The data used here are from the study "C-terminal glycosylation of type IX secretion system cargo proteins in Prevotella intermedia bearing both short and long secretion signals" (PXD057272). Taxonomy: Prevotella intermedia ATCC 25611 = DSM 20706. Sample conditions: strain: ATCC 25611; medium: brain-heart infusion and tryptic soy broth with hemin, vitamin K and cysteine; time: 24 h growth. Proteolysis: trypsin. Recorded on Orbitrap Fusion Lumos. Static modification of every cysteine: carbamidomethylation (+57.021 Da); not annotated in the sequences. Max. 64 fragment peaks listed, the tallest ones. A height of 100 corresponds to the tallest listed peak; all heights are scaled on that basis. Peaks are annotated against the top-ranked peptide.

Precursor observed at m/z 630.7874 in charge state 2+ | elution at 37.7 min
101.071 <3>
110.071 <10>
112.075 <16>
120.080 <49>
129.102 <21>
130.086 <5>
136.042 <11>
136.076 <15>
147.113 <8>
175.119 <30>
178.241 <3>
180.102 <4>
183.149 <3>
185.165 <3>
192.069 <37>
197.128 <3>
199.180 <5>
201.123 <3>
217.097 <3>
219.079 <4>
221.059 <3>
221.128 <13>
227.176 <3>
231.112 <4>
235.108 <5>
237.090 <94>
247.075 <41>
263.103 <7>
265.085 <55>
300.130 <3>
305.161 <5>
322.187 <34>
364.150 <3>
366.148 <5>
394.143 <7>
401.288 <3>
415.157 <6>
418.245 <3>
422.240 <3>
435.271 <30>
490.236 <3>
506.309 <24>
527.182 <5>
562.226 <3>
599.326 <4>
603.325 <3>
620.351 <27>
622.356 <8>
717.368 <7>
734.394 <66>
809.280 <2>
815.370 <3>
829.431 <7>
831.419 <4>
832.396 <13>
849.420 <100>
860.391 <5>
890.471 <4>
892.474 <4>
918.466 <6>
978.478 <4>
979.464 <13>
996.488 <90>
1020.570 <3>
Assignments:
ion	m/z
immonium F	120.080
a1+	136.042
y1+	175.119
FD-CO internal	235.108
a2+	237.090
b2-H2O+	247.075
FD internal	263.103
b2+	265.085
NNA internal	300.130
y2-NH3+	305.161
y2+	322.187
TFD internal	364.150
b3-H2O+	394.143
DNNA internal	415.157
y3-NH3+	418.245
y3+	435.271
y8-NH3++	490.236
y4+	506.309
b4+	527.182
y5-NH3+	603.325
y5+	620.351
y6-NH3+	717.368
y6+	734.394
b7-NH3+	809.280
y7-NH3+	832.396
y7+	849.420
y8-H2O+	978.478
y8-NH3+	979.464
y8+	996.488
Likeliest peptide: M(+31.99)TFDNNALFR 80%